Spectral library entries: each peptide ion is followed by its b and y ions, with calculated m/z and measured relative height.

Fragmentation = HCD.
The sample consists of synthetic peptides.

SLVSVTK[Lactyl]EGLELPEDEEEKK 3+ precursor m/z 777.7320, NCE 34
147.113/46 (y1)
201.123/99 (b2)
275.208/6 (y2)
300.192/9 (b3)
387.224/7 (b4)
404.250/82 (y3)
502.233/26 (y8^2)
662.336/11 (y5)
777.362/14 (y6)
777.917/58 (b14^2)
872.928/7 (y14^2)
923.452/9 (y15^2)
1003.458/100 (y8)
1016.502/8 (y17^2)
1116.542/27 (y9)
1245.584/21 (y10)
1415.690/22 (y12)
1544.733/16 (y13)

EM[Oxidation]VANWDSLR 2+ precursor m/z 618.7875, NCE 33
175.119/30 (y1)
277.085/38 (b2)
288.203/5 (y2)
375.235/35 (y3)
376.154/8 (b3)
447.191/2 (b4)
490.262/30 (y4)
676.341/44 (y5)
790.384/83 (y6)
861.421/100 (y7)
960.490/78 (y8)

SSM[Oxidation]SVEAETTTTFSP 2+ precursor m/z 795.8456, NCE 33
116.071/74 (y1)
203.103/100 (y2)
322.107/10 (b3)
350.171/8 (y3)
409.139/14 (b4)
637.250/14 (b6)
708.287/10 (b7)
938.377/16 (b9)

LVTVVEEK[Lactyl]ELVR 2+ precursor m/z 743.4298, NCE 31
175.119/41 (y1)
213.160/60 (b2)
274.187/10 (y2)
314.207/31 (b3)
387.271/8 (y3)
413.276/12 (b4)
423.240/5 (y6^2)
487.761/1 (y7^2)
512.344/1 (b5)
516.314/13 (y4)
537.295/8 (y8^2)
550.298/2 (b9^2)
637.354/1 (y10^2)
716.430/19 (y5)
845.473/23 (y6)
974.515/100 (y7)
1073.584/78 (y8)
1172.652/27 (y9)
1273.700/70 (y10)
1372.768/6 (y11)

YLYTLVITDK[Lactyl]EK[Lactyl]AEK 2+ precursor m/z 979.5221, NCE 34
147.113/22 (y1)
276.155/10 (y2)
277.155/100 (b2)
347.193/22 (y3)
440.218/18 (b3)
541.266/19 (b4)
547.309/46 (y4)
654.350/11 (b5)
676.351/21 (y5)
709.393/4 (y11^2)
876.467/26 (y6)
991.494/23 (y7)
1092.542/55 (y8)
1205.626/55 (y9)
1304.694/40 (y10)
1417.778/9 (y11)
1518.826/9 (y12)
1682.889/9 (b13)